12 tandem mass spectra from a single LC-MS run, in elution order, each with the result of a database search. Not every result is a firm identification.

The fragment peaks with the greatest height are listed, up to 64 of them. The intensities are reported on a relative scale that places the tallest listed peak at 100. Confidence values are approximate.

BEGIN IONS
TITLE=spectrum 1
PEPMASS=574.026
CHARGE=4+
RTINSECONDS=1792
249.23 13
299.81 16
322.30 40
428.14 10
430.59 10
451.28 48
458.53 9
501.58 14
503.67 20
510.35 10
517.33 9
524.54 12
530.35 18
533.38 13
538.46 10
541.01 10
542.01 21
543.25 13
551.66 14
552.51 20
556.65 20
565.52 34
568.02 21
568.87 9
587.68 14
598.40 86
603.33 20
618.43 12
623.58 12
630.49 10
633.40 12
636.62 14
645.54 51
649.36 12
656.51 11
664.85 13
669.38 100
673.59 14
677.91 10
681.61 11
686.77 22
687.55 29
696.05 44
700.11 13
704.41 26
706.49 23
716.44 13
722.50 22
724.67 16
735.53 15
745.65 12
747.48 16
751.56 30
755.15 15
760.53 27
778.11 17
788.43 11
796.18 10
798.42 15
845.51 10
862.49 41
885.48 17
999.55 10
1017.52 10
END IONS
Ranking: unknown

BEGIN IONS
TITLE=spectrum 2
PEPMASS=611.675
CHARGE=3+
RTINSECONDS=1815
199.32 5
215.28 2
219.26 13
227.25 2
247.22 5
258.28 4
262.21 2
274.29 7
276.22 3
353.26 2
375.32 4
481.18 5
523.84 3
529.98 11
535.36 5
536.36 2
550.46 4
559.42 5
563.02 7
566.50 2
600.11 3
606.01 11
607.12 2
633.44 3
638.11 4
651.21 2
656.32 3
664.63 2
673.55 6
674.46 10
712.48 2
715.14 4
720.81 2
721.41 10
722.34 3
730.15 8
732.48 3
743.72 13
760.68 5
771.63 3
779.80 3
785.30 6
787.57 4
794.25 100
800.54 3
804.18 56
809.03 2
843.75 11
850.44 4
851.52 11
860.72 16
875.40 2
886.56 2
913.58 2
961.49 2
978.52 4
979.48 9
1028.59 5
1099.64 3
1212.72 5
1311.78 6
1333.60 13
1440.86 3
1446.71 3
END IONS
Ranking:
- FVSGK(me)REEVIDALVEK (0.30)
- FVSGKRE(me)EVIDALVEK (0.20)
- FVSGKREE(me)VIDALVEK (0.15)
- FVSGKR(me)EEVIDALVEK (0.15)
Ion assignments for the leading candidate: 794.25 y14++; 219.26 a2+; 529.98 y14+++; 606.01 p-H2O+++; 843.75 y15++; 674.46 y6+; 730.15 b13++; 673.55 b12++; 247.22 b2+; 559.42 y5+; 1028.59 b9-H2O+; 787.57 y7+; 375.32 y3+; 638.11 b11++; 276.22 y2+; 656.32 y6-H2O+; 800.54 b7-H2O+; 1440.86 b13-H2O+; 651.21 y11++; 886.56 y8+

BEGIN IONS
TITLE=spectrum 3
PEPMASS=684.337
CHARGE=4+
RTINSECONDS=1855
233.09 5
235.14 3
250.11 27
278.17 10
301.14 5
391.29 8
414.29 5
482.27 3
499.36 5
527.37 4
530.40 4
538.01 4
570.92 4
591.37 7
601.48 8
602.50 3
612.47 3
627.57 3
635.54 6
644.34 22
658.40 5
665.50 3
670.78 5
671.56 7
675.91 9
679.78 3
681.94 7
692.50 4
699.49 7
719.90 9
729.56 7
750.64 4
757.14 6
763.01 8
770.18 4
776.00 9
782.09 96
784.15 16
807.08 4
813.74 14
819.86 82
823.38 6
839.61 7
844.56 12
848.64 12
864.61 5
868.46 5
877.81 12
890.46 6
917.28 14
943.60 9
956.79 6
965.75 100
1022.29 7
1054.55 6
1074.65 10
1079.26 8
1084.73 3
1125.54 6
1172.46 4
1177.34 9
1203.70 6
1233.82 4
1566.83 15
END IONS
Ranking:
- NYLGENLPHEPEHEMVDKAELLR via the M+1 peak (0.95)
- NYLGEN(deam)LPHEPEHEMVDKAELLR (0.05)
Chemical formula: C119H185N33O39S; Theoretical neutral mass: 2732.3228 Da; Share of listed intensity explained: 69%; Backbone bonds with an ion: 15 of 22; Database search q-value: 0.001; Order not fixed by the main ion series: N1-Y2, G4-E5, P11-H13, E20-R23
Ion assignments for the leading candidate: 965.75 y16++; 782.09 y20+++; 819.86 y21+++; 250.11 a2+; 644.34 y16+++; 784.15 y13++; 1566.83 y13+; 917.28 y15++; 848.64 y14++; 844.56 y7+; 1074.65 y9+; 278.17 b2+; 675.91 y17-H2O+++; 943.60 y8+; 719.90 y18+++; 601.48 y5+; 1079.26 y18++; 391.29 b3+; 1022.29 y17++; 729.56 y6+; 839.61 y14-H2O++; 1203.70 y10+; 530.40 y4+; 538.01 y9++

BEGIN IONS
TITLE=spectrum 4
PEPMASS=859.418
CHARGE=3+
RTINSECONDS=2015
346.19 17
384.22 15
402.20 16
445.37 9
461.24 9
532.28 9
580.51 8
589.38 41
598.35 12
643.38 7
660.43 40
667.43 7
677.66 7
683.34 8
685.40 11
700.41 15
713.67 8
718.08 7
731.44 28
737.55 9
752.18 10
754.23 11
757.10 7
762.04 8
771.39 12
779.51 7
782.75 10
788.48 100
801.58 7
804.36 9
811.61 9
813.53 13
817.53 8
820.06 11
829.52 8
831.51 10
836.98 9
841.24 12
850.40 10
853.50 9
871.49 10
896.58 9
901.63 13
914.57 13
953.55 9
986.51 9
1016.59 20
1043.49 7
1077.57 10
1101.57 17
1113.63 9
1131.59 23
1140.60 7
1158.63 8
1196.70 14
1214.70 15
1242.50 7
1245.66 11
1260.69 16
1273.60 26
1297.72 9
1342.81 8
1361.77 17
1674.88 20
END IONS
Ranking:
- ATGATPVSSVDDLTEDDLGAAGSVAQK via the M+1 peak (0.99)
Chemical formula: C106H175N29O45; Theoretical neutral mass: 2574.2297 Da; Share of listed intensity explained: 57%; Backbone bonds with an ion: 18 of 26; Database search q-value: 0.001; Order not fixed by the main ion series: A1-T5, P6-V7, S9-V10, A25-K27
Ion assignments: 788.48 y9+; 589.38 y6+; 660.43 y7+; 731.44 y8+; 1131.59 y12+; 1674.88 b17+; 1016.59 y11+; 346.19 y3+; 1101.57 b12+; 1361.77 y14+; 1260.69 y13+; 402.20 b5+; 1214.70 b13+; 384.22 b5-H2O+; 901.63 y10+; 598.35 b7+; 771.39 b16-H2O++ or y9-NH3+; 685.40 b8+; 871.49 b10+; 1113.63 y12-H2O+; 986.51 b11+; 1297.72 b14-H2O+; 532.28 y5+; 445.37 y4+; 643.38 y7-NH3+; 667.43 b8-H2O+

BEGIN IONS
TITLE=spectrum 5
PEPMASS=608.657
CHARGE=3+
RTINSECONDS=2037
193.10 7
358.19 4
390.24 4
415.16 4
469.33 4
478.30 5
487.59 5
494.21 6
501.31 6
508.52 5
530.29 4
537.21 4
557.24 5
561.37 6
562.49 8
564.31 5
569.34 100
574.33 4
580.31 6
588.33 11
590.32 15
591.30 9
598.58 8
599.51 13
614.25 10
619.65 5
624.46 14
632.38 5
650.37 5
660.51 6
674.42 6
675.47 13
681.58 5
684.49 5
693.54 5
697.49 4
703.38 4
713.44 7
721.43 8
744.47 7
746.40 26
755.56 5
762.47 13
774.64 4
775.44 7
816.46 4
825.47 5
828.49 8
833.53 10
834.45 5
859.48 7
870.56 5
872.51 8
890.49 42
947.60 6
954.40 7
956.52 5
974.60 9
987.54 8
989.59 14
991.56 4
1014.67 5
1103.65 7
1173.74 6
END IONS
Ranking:
- GYDSAGVALVGASSGLTVAK via the M+1 peak (0.99)
Chemical formula: C79H131N21O28; Theoretical neutral mass: 1821.9472 Da; Share of listed intensity explained: 26%; Backbone bonds with an ion: 9 of 19; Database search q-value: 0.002; Order not fixed by the main ion series: G1-A5, G6-V7, G15-K20
Ion assignments: 890.49 y10+; 989.59 y11+; 675.47 y7+; 762.47 y8+; 588.33 y6+; 833.53 y9+; 721.43 b8+; 872.51 y10-H2O+; 193.10 a2+; 494.21 b5+; 1173.74 y13+; 632.38 b7-H2O+; 650.37 b7+

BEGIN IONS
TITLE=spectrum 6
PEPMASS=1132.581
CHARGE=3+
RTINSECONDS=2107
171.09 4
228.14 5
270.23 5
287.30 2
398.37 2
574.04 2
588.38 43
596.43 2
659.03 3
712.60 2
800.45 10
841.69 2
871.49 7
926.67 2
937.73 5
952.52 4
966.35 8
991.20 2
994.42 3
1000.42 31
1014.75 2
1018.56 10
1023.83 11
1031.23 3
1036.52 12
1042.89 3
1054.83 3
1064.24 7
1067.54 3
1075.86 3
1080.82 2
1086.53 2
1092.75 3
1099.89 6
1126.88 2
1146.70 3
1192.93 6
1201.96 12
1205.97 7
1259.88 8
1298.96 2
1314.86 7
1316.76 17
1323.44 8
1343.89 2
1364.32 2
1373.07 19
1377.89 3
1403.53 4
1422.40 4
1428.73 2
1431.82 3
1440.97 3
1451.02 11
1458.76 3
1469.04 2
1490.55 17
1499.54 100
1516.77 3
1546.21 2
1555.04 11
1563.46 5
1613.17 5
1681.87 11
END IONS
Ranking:
- AVVQPGVVQDQLDDRLTEDGLKFAPDPASSAR via the M+1 peak (0.95)
Chemical formula: C146H236N42O51; Theoretical neutral mass: 3393.7165 Da; Share of listed intensity explained: 67%; Backbone bonds with an ion: 17 of 31; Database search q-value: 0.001; Order not fixed by the main ion series: A1-V2, Q9-D10, Q11-D13, R15-E18, G20-L21, P25-D26, P27-R32
Ion assignments: 1499.54 y28++; 588.38 y6+; 1373.07 y25++; 1316.76 y13+; 1490.55 y28-H2O++; 1201.96 y22++; 1036.52 y29-H2O+++; 1023.83 y19++; 1451.02 y27++; 1555.04 y29-NH3++; 800.45 y8+; 1018.56 y10+; 1323.44 y24++; 966.35 y18++; 871.49 y9+; 270.23 b3+; 1613.17 y30++; 228.14 y2-H2O+; 1563.46 y29++; 1422.40 y26++; 171.09 b2+; 1146.70 y11+; 1431.82 y14+; 659.03 y13++; 574.04 y11++; 398.37 b4+

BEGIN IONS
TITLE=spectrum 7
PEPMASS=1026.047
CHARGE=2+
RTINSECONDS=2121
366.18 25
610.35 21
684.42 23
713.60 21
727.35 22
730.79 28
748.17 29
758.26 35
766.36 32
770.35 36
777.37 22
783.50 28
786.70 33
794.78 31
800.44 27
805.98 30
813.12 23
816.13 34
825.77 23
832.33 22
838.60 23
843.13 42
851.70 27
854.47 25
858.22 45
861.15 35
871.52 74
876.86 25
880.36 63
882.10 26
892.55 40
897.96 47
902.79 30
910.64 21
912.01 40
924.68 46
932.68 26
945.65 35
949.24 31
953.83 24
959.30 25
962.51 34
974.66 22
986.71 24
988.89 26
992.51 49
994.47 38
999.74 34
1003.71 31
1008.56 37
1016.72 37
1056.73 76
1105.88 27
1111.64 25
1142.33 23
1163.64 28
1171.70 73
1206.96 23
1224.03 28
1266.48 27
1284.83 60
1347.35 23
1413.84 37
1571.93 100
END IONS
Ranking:
- DDYLGTELSGKTLGVVGLGR via the M+1 peak (0.75)
Ion assignments: 1056.73 y11+; 871.52 y9+; 994.47 b9+; 1016.72 p-H2O++; 999.74 y10+; 766.36 a7+; 959.30 y19-H2O++; 366.18 a3+; 854.47 y9-NH3+; 684.42 y14-H2O++; 777.37 b7-NH3+; 910.64 y18++

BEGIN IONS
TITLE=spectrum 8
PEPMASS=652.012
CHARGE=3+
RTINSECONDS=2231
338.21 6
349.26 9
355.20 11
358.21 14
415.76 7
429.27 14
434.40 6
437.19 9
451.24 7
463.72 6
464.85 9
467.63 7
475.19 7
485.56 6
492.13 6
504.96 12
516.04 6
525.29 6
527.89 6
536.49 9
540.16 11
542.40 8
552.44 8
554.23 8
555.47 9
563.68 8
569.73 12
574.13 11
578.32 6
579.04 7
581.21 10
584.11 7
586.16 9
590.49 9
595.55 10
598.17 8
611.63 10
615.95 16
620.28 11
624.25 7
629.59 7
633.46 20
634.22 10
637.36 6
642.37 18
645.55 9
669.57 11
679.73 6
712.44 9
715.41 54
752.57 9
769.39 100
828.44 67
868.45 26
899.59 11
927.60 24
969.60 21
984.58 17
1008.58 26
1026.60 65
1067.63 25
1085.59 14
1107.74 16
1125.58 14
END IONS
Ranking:
- DRVNTELVGTVGNFLYR via the M+1 peak (0.99)
Chemical formula: C86H137N25O27; Theoretical neutral mass: 1952.0116 Da; Share of listed intensity explained: 57%; Backbone bonds with an ion: 9 of 16; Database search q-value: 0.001; Order not fixed by the main ion series: D1-E6, N13-F14, Y16-R17
Ion assignments: 769.39 y6+; 828.44 b7+; 1026.60 y9+; 715.41 b6+; 1008.58 y9-H2O+; 868.45 y7+; 1067.63 b10-H2O+; 927.60 b8+; 969.60 y8+; 984.58 b9+; 1085.59 b10+; 358.21 b6++; 1125.58 y10+; 504.96 y9-H2O++; 669.57 b13-H2O++; 712.44 y5+; 563.68 y10++; 451.24 y3+; 485.56 y8++; 338.21 y2+

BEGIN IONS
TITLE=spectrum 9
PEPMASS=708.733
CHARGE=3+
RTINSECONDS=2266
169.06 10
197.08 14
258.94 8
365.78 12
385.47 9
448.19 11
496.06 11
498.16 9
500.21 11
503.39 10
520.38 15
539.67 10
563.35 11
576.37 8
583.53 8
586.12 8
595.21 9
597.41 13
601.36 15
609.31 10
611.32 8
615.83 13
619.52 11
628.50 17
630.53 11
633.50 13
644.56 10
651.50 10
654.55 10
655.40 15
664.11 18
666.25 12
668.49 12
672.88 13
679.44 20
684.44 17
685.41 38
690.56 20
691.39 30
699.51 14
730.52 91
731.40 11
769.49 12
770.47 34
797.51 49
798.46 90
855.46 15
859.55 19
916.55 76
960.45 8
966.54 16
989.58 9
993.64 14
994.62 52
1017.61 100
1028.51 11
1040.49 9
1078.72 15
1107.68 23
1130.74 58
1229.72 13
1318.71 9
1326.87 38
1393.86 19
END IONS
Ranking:
- IRDN(deam)QGIPVITGEPIVVFR (0.85)
- IRDNQ(deam)GIPVITGEPIVVFR (0.10)
Chemical formula: C96H158N26O28; Theoretical neutral mass: 2123.1739 Da; Share of listed intensity explained: 59%; Backbone bonds with an ion: 12 of 18; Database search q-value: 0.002; Order not fixed by the main ion series: I1-N4, V16-R19
Ion assignments for the leading candidate: 1017.61 y9+; 730.52 y6+; 798.46 b7+; 916.55 y8+; 1130.74 y10+; 994.62 b9+; 685.41 b6+; 1326.87 y12+; 770.47 a7+; 1107.68 b10+; 859.55 y7+; 664.11 y12++; 628.50 b5+; 520.38 y4+; 633.50 y5+; 1229.72 y11+; 615.83 y11++; 365.78 y6++; 500.21 b4+; 731.40 y6+ isotope; 503.39 y4-NH3+; 498.16 b9++; 611.32 b5-NH3+

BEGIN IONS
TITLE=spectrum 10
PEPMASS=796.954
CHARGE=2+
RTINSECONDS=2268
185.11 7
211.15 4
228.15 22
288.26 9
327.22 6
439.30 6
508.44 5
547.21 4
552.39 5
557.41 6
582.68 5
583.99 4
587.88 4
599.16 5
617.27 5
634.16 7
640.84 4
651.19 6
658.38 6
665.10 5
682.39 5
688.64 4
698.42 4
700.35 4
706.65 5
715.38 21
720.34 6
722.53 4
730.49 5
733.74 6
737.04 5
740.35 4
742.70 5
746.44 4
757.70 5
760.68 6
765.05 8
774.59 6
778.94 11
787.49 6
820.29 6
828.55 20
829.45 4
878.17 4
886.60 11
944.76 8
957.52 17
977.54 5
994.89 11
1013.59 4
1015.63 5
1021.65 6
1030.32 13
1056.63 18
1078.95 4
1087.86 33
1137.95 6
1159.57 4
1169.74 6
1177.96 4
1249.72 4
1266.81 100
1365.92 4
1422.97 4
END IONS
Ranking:
- (cam)-LGVPLVEIGTGPDIR (0.70)
Ion assignments: 1266.81 y12+; 228.15 b2+; 715.38 y7+; 828.55 y8+; 1056.63 y10+; 957.52 y9+; 288.26 y2+; 658.38 y6+; 557.41 y5+; 327.22 b3+; 1169.74 y11+; 829.45 y8+ isotope; 1249.72 y12-NH3+; 1422.97 y14+; 698.42 y7-NH3+; 211.15 b2-NH3+; 1365.92 y13+

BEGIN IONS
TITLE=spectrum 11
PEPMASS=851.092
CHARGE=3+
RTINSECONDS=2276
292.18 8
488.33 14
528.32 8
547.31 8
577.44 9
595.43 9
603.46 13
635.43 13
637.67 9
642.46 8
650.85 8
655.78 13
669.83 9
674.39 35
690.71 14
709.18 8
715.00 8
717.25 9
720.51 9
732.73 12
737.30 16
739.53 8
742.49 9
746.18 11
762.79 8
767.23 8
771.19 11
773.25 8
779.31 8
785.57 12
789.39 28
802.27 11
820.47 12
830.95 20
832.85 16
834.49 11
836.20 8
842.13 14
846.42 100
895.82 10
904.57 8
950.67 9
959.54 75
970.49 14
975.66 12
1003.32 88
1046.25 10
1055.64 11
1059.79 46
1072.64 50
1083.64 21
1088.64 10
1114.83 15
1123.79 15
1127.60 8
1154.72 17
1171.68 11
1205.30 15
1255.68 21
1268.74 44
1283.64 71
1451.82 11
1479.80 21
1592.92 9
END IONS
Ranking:
- AAYQLSEQGIAEPVLLGDADEIAR with a sodium ion in place of a proton (+21.982 Da); the site is not settled (0.90)
Ion assignments: 846.42 y8+; 1003.32 y19++; 959.54 y9+; 1283.64 b12+; 1072.64 y10+; 1059.79 y20++; 1268.74 y12+; 674.39 y6+; 789.39 y7+; 1479.80 b14+; 1083.64 b10+; 1154.72 b11+ or y11-NH3+; 1123.79 y21++; 1205.30 y22++; 970.49 b9+; 488.33 y4+; 603.46 y5+; 1451.82 y14-NH3+ or a14+; 1171.68 y11+; 1592.92 b15+; 950.67 y18-H2O++; 547.31 b5+; 642.46 b12++

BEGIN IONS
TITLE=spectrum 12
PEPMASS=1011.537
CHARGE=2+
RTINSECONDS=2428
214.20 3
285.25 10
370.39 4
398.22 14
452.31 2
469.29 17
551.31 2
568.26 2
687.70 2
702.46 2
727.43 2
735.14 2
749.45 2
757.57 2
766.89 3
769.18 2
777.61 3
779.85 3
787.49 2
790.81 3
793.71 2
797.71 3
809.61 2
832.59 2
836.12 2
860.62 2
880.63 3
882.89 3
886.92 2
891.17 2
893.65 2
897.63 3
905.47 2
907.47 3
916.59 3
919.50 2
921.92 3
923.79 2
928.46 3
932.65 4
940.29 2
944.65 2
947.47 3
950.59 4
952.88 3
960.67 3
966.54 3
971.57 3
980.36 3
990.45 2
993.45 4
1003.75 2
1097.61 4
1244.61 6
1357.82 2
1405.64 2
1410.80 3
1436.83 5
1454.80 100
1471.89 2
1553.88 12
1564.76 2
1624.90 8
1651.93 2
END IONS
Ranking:
- (cam)-VGAIAVPIFSGFGTEATATR (0.35)
Ion assignments: 1454.80 y14+; 469.29 b5+; 398.22 b4+; 1553.88 y15+; 285.25 b3+; 1624.90 y16+; 1244.61 y12+; 1436.83 y14-H2O+; 370.39 a4+; 993.45 y10-NH3+; 1097.61 y11+; 897.63 a9+; 907.47 b9-H2O+; 777.61 y15++; 214.20 b2+; 452.31 b5-NH3+; 749.45 y7+

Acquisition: The sample was digested using trypsin. MS used: Orbitrap Fusion Lumos. The fragment scans are low resolution (about ±0.5 m/z).